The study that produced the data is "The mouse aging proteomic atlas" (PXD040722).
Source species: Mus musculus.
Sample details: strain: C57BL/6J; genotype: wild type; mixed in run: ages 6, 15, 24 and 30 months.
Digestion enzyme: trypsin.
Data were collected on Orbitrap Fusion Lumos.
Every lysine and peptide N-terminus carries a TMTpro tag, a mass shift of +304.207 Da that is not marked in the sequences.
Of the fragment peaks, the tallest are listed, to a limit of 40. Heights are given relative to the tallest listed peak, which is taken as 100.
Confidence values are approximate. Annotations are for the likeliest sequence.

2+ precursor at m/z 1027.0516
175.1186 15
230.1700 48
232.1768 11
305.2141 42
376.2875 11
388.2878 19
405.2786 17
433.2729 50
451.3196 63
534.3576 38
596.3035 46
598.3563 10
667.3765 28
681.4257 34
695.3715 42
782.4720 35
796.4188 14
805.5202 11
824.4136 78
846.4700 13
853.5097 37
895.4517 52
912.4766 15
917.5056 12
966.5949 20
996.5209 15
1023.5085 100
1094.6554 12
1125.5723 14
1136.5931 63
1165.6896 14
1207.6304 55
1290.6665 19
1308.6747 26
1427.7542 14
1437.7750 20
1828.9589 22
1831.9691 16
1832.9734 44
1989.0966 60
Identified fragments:
305.2141,cleaved tag
405.2786,a1
433.2729,b1
451.3196,y1
534.3576,y2-CH4SO
596.3035,b2
598.3563,y2
667.3765,a3
681.4257,y3-CH4SO
695.3715,b3
782.4720,y4-CH4SO
796.4188,a4
824.4136,b4
846.4700,y4
853.5097,y5-CH4SO
895.4517,b5
917.5056,y5
966.5949,y6-CH4SO
1023.5085,b6
1094.6554,y7-CH4SO
1136.5931,b7
1165.6896,y8-CH4SO
1207.6304,b8
1290.6665,b9-H2O
1308.6747,b9
Peptide call: QM(+31.99)VEAQLATFM(+15.99)K
Confidence: probable
Monoisotopic mass: 2052.0881 Da
Error: +0.3 ppm
Explained intensity: 73%
Cleavages seen: 11 of 11
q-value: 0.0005
Organism: Mus musculus